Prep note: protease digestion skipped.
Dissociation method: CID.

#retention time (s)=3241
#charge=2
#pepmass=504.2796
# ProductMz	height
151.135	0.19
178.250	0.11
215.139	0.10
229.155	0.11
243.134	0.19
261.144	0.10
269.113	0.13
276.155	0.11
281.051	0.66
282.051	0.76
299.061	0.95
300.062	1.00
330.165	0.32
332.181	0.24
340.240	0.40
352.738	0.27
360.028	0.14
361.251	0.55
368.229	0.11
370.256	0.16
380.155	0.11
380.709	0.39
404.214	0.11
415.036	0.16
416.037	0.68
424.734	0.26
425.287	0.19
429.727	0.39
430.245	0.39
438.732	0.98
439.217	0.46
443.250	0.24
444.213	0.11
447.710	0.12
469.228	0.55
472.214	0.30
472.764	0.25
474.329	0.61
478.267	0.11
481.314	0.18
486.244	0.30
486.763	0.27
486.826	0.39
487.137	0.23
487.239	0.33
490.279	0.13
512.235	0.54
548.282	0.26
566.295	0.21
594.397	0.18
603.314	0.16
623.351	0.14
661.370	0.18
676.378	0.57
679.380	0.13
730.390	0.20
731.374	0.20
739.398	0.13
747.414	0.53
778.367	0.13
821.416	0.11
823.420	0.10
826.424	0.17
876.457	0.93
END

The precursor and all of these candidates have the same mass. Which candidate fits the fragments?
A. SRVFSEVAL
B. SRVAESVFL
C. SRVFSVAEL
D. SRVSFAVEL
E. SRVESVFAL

Option C, SRVFSVAEL.

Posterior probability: 98%
Peaks accounted for: 243.134 (y2-H2O) | 261.144 (y2) | 332.181 (y3) | 429.727 (b8-H2O++) | 438.732 (b8++) | 490.279 (b4) | 676.378 (b6) | 730.390 (b7-NH3) | 747.414 (b7) | 876.457 (b8)